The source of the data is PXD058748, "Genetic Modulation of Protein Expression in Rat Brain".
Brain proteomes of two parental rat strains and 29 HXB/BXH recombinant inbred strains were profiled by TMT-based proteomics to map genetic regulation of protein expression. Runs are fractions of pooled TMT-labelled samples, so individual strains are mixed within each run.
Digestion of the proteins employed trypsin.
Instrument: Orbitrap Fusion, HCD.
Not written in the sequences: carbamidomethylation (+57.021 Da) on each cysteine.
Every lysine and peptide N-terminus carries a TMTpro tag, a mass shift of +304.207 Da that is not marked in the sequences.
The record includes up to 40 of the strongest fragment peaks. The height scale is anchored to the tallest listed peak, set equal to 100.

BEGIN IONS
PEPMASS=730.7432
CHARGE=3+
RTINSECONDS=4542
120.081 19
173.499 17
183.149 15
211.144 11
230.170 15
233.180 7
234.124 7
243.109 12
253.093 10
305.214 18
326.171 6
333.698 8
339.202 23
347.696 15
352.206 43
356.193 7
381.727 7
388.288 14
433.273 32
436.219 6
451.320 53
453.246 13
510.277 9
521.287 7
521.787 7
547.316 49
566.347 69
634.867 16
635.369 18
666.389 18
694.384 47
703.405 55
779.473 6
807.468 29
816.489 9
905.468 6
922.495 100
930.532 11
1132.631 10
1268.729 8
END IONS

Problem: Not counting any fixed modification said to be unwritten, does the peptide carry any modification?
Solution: None.

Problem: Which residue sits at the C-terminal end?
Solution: Lysine (K)

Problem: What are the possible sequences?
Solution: QNFIDPLQNLHDK, 0.99

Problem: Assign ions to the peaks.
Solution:
mz,ion
120.081,imm(F)
183.149,int PL-CO
211.144,int PL
243.109,int QN
253.093,int HD
305.214,cleaved tag
326.171,int IDP
339.202,int PLQ
352.206,y3^2
356.193,int LQN
433.273,b1
451.320,y1
453.246,int PLQN
521.287,y6-NH3^2
521.787,y6-NH3^2 13C
547.316,b2
566.347,y2
634.867,y8^2
635.369,y8^2 13C
666.389,a3
694.384,b3
703.405,y3
779.473,a4
807.468,b4
816.489,y4
905.468,b5-NH3
922.495,b5
930.532,y5
1132.631,b7
1268.729,y8